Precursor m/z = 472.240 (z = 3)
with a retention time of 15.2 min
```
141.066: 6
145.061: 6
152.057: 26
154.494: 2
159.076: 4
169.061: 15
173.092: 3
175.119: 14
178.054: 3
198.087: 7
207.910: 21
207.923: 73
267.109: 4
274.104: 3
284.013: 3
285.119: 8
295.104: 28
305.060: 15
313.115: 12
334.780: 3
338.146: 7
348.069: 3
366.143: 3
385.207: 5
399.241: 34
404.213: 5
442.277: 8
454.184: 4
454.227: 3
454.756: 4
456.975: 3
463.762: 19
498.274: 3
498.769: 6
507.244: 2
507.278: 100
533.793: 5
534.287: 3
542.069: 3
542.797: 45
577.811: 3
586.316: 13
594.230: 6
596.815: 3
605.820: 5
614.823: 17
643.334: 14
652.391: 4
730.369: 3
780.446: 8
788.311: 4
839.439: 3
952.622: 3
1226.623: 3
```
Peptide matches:
  EGGSASEGAARPVAR - 0.99
Calculated mass: 1413.6961 Da
Backbone bonds with an ion: 9 of 14
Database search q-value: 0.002
From protein: Macrophage colony-stimulating factor 1 (Csf1, P07141)
Protein's organism: Mus musculus
Measured neutral mass: 1413.698 Da
Termini: one end was not made by the enzyme
Order taken from the database: G8-R11, P12-A14
Ion assignments:
```
141.066: 6 "unknown"
145.061: 6 "GS internal"
152.057: 26 "unknown"
154.494: 2 "unknown"
159.076: 4 "a2"
169.061: 15 "b2-H2O"
173.092: 3 "unknown"
175.119: 14 "y1"
178.054: 3 "unknown"
198.087: 7 "unknown"
207.910: 21 "unknown"
207.923: 73 "unknown"
267.109: 4 "unknown"
274.104: 3 "SEG internal"
284.013: 3 "unknown"
285.119: 8 "unknown"
295.104: 28 "unknown"
305.060: 15 "unknown"
313.115: 12 "b4-H2O"
334.780: 3 "unknown"
338.146: 7 "unknown"
348.069: 3 "unknown"
366.143: 3 "unknown"
385.207: 5 "unknown"
399.241: 34 "y8^2+"
404.213: 5 "unknown"
442.277: 8 "y4"
454.184: 4 "unknown"
454.227: 3 "unknown"
454.756: 4 "y9-H2O^2+"
456.975: 3 "unknown"
463.762: 19 "y9^2+"
498.274: 3 "y10-H2O^2+"
498.769: 6 "y10-NH3^2+"
507.244: 2 "unknown"
507.278: 100 "y10^2+"
533.793: 5 "y11-H2O^2+"
534.287: 3 "y11-NH3^2+"
542.069: 3 "unknown"
542.797: 45 "y11^2+"
577.811: 3 "unknown"
586.316: 13 "y12^2+"
594.230: 6 "unknown"
596.815: 3 "unknown"
605.820: 5 "y13-H2O^2+"
614.823: 17 "y13^2+"
643.334: 14 "y14^2+"
652.391: 4 "y6-NH3"
730.369: 3 "unknown"
780.446: 8 "y8-NH3"
788.311: 4 "unknown"
839.439: 3 "unknown"
952.622: 3 "unknown"
1226.623: 3 "unknown"
```

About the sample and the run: Biological source: Mus musculus. Sample details: material: cerebrospinal fluid. The protein sample was treated with trypsin for digestion. These are HCD spectra acquired on Q Exactive HF.